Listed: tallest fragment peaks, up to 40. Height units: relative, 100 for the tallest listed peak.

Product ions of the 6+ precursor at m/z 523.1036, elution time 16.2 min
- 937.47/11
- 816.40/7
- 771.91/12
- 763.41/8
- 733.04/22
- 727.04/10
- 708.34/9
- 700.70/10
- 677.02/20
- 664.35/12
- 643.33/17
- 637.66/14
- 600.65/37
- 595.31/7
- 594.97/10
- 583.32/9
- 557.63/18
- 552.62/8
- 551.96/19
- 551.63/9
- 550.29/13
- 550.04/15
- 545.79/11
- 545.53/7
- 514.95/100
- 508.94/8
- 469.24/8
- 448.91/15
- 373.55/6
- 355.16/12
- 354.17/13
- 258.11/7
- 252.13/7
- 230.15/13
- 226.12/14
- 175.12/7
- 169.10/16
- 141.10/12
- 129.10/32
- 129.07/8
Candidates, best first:
1. TKPQQPAGEPATQEQPTPESRHPARAPAR (confidence 90%)
Modifications: none; Elemental formula: C132H213N45O44; Mass error: -1.1 ppm; Explained intensity: 67%; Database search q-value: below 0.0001; Protein: Rabphilin-3A (Rph3a, P47708); Precursor neutral mass: 3132.578 Da
Labelled peaks:
- 937.47/11 b9
- 816.40/7 n/a
- 771.91/12 y14++
- 763.41/8 y14-NH3++
- 733.04/22 y20+++
- 727.04/10 n/a
- 708.34/9 n/a
- 700.70/10 y19+++
- 677.02/20 y18+++
- 664.35/12 y12-NH3++
- 643.33/17 y17+++
- 637.66/14 n/a
- 600.65/37 y16+++
- 595.31/7 n/a
- 594.97/10 n/a
- 583.32/9 b5
- 557.63/18 y15+++
- 552.62/8 n/a
- 551.96/19 n/a
- 551.63/9 n/a
- 550.29/13 n/a
- 550.04/15 n/a
- 545.79/11 n/a
- 545.53/7 n/a
- 514.95/100 y14+++
- 508.94/8 n/a
- 469.24/8 b9++
- 448.91/15 y12+++
- 373.55/6 y10+++
- 355.16/12 int EQP
- 354.17/13 n/a
- 258.11/7 int QE
- 252.13/7 n/a
- 230.15/13 b2
- 226.12/14 int PQ
- 175.12/7 y1
- 169.10/16 int PA
- 141.10/12 int PA-CO
- 129.10/32 n/a
- 129.07/8 int AG

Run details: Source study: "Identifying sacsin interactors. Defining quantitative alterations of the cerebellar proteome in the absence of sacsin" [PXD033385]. Species in the dataset: Homo sapiens and Mus musculus. Sample conditions: strain: C57BL/6; material: cerebellum; genotype: wild type; extract: whole tissue lysate (8 M urea); method: Orbitrap Exploris 480. The digesting enzyme was trypsin. Note that fragmentation was by HCD.